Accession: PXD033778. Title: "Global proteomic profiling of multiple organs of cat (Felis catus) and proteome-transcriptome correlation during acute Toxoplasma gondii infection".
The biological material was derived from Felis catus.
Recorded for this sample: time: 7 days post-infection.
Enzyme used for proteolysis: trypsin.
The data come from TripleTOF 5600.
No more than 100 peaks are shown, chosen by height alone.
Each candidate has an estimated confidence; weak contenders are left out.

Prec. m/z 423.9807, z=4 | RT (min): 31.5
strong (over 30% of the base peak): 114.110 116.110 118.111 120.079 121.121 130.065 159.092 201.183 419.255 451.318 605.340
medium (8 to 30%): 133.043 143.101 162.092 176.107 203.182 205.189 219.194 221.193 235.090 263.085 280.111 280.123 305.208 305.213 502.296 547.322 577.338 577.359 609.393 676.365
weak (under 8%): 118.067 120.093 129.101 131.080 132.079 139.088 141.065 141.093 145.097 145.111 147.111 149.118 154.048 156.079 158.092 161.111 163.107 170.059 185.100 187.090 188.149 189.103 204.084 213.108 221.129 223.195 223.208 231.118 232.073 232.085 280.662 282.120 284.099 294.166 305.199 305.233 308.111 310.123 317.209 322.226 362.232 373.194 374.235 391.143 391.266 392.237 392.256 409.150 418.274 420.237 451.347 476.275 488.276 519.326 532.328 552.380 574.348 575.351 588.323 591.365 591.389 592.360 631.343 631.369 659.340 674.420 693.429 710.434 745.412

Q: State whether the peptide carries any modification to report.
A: Yes, this peptide carries an iTRAQ 8-plex tag on the N-terminus, carbamidomethylation on C4 and an iTRAQ 8-plex tag on K9.

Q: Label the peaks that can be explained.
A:
451.32	y1
609.39	y3
305.20	y3^2+
710.43	y4
419.26	b1
605.34	b2
676.37	b3
591.39	y3-18
592.36	y3-17
659.34	b3-17
391.27	a1
577.34	a2
133.04	imm(C(cam))
159.09	imm(W)
305.21	intact tag
114.11	reporter ion
116.11	reporter ion
118.11	reporter ion
121.12	reporter ion

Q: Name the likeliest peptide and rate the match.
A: [iTRAQ8plex]-NWAC[Carbamidomethyl]FTGTK[iTRAQ8plex]
Assignment confidence: 95%

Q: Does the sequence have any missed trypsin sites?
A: It has none.

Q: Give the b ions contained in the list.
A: b1, b2 and b3.